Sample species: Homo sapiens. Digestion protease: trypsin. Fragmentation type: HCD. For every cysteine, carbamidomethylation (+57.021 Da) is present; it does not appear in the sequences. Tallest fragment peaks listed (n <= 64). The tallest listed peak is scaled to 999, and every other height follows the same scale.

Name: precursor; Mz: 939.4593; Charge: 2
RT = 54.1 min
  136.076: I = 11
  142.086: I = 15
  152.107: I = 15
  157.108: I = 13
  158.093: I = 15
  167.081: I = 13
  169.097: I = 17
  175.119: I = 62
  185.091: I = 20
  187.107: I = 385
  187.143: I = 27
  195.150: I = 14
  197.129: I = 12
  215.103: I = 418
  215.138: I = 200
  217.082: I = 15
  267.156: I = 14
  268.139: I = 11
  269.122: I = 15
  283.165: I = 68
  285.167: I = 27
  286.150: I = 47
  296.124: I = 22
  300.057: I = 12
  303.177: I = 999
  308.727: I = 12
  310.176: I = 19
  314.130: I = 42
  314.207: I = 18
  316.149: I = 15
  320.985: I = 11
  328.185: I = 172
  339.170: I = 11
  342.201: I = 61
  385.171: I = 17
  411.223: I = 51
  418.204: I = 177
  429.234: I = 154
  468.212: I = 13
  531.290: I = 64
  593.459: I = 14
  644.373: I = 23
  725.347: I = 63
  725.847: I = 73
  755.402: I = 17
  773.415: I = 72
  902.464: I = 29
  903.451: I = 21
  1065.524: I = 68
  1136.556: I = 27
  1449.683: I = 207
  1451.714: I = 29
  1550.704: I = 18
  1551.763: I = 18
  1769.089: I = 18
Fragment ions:
- Imm-Y, 136.076
- y1-H2O, 157.108
- y1-NH3, 158.093
- PS-H2O internal, 167.081
- y1, 175.119
- PS internal, 185.091
- a2, 187.107
- LT-CO internal, 187.143
- LT-H2O internal, 197.129
- b2, 215.103
- LT internal, 215.138
- SE internal, 217.082
- y2-H2O, 285.167
- y2-NH3, 286.150
- y2, 303.177
- b3-H2O, 310.176
- VLT internal, 314.207
- b3, 328.185
- LLN[Deamidated] internal, 342.201
- PSEA internal, 385.171
- b4-H2O, 411.223
- y3, 418.204
- b4, 429.234
- y4, 531.290
- y5, 644.373
- y12++, 725.347
- y12++ M+1, 725.847
- y6-H2O, 755.402
- y6, 773.415
- y7, 902.464
- y8, 1065.524
- y9, 1136.556
- y12, 1449.683
Top candidate: DVLTPSEAYEELLN[Deamidated]QR [99%]
Molecular formula: C81H128N20O31
Bond coverage: 12 of 15
Protein match: Centrosome and spindle pole-associated protein 1 (CSPP1, Q1MSJ5)
Protein's organism: Homo sapiens
Observed mass: 1876.904 Da
Stretches of unproven order: D1-V2, P5-E7